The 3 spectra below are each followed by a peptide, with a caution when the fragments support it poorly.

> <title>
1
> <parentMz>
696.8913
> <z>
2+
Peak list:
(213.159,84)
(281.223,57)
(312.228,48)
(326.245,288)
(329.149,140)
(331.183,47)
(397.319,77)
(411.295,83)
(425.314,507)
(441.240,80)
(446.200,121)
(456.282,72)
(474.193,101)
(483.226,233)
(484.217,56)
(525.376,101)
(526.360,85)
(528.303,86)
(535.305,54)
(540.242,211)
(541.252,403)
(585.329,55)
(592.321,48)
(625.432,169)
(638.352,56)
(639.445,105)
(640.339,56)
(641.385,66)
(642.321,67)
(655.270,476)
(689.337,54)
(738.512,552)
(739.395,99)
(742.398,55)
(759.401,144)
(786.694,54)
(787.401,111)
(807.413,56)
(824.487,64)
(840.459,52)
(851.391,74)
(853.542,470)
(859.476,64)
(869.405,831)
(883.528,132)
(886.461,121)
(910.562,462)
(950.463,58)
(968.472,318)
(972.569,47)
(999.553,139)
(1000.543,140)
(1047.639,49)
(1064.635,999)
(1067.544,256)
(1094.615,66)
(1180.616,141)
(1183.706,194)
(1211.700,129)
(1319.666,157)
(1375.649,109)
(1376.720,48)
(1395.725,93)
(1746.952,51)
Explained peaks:
* 1064.635 = b10
* 869.405 = y7
* 738.512 = b6
* 425.314 = b4
* 655.270 = y6
* 853.542 = b7
* 910.562 = b8
* 968.472 = y8
* 326.245 = b3
* 1067.544 = y9
* 483.226 = y4
* 540.242 = y5
* 1183.706 = a11
* 1180.616 = y10
* 329.149 = y2
* 1211.700 = b11
* 528.303 = internal VVK[hydroxyisobutyryl]D
* 526.360 = internal IVVK[hydroxyisobutyryl]
* 213.159 = b2
* 397.319 = a4
* 851.391 = y7-H2O
* 950.463 = y8-H2O
* 638.352 = y11-H2O++
* 312.228 = internal IVV
Match: VIIVVK[hydroxyisobutyryl]DGPGFY, 90%
Molecular formula: C68H105N13O18
From protein: Trifunctional enzyme subunit alpha, mitochondrial (Hadha, Q8BMS1)
Protein positions: 535-546
Species: Mus musculus
Measured neutral mass: 1391.768 Da
Order taken from the database: V1-I2, P9-G10

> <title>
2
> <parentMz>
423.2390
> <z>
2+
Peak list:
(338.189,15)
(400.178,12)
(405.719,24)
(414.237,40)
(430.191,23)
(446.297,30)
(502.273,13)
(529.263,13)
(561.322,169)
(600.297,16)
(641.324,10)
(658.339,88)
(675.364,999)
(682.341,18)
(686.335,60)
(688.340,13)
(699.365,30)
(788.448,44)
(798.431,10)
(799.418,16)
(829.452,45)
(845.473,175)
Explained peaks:
* 675.364 = y5
* 845.473 = prec
* 561.322 = y4
* 658.339 = y5-NH3
* 788.448 = y6
* 414.237 = prec-H2O++
* 446.297 = y3
* 699.365 = b6
* 430.191 = internal NDK[Lactyl]
* 682.341 = b6-NH3
* 600.297 = b5
* 338.189 = y5++
* 529.263 = internal NDK[Lactyl]V
* 400.178 = b4
Match: GLNDK[Lactyl]VK, 75%
Measured neutral mass: 844.463 Da

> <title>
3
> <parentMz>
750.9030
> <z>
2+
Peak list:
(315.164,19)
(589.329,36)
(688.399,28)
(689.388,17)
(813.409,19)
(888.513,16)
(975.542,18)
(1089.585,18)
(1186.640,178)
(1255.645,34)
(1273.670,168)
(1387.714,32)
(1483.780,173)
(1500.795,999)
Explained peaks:
* 1500.795 = prec
* 1186.640 = y10
* 1273.670 = y11
* 589.329 = y5
* 1387.714 = y12
* 688.399 = y6
* 813.409 = b7
* 315.164 = b3
* 1089.585 = y9
* 975.542 = y8
* 888.513 = y7
Match: INSPNSK[Lactyl]VNTLNK, 90%
Molecular formula: C63H109N19O23
From protein: Trifunctional enzyme subunit alpha, mitochondrial (Hadha, Q8BMS1)
Protein positions: 54-66
Species: Mus musculus
Measured neutral mass: 1499.791 Da
Order taken from the database: N9-K13

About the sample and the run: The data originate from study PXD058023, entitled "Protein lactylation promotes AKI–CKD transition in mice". The sample analysed here came from Mus musculus. Proteins were subjected to digestion with trypsin. MS instrument: timsTOF Pro. Processing: isotope clusters collapsed and converted to charge 1; other peaks left as measured.